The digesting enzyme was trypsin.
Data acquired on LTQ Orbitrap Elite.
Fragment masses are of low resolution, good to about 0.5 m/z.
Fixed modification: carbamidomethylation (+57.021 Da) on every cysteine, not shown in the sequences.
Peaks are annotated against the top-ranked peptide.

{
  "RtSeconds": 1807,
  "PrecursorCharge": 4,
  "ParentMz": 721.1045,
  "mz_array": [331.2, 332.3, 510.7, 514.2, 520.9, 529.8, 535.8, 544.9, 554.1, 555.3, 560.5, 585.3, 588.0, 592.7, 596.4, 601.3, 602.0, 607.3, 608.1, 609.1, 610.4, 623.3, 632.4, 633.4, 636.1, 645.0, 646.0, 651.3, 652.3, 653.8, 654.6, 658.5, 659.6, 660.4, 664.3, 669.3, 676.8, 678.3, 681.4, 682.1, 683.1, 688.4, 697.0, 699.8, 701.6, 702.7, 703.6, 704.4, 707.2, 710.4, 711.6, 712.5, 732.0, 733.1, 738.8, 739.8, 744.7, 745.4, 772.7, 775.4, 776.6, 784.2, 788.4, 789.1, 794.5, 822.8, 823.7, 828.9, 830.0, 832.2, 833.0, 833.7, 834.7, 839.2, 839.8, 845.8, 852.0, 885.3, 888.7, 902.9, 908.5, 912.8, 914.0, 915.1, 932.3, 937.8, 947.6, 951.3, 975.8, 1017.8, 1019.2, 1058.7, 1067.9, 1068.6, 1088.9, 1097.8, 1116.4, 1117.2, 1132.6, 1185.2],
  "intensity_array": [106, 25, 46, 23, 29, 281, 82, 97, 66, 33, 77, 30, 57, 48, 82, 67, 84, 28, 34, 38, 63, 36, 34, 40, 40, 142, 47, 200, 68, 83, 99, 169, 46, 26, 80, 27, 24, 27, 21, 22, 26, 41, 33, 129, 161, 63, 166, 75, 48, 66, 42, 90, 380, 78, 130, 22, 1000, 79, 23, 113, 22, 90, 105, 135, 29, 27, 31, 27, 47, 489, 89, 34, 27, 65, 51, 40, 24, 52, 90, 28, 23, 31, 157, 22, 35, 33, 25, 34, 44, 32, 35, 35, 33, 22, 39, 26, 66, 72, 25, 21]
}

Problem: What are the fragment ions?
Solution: y3 +VGR at 331.2, y7 at 688.4, y8 +S at 775.4, y11 2+ +PAD at 529.8, y13 2+ +TR at 658.5, y14 2+ +F at 732.0, y15 2+ +L at 788.4, y16 2+ +S at 832.2, y17 2+ +L at 888.7, y22 3+ at 744.7, y26 3+ at 914.0, b5 at 514.2, b6 +H at 651.3, b13 2+ at 653.8, b14-H2O 2+ at 701.6, b15 2+ or y23-H2O 3+ at 784.2, b6 iso1 at 652.3, y8 iso1 at 776.6

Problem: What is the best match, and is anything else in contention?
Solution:
1) AASHFHPPSSSLSLFTRPADSQGGDVGR	almost certain

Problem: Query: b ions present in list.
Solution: b5, b6 and b13.

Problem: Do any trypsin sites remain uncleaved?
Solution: None were missed.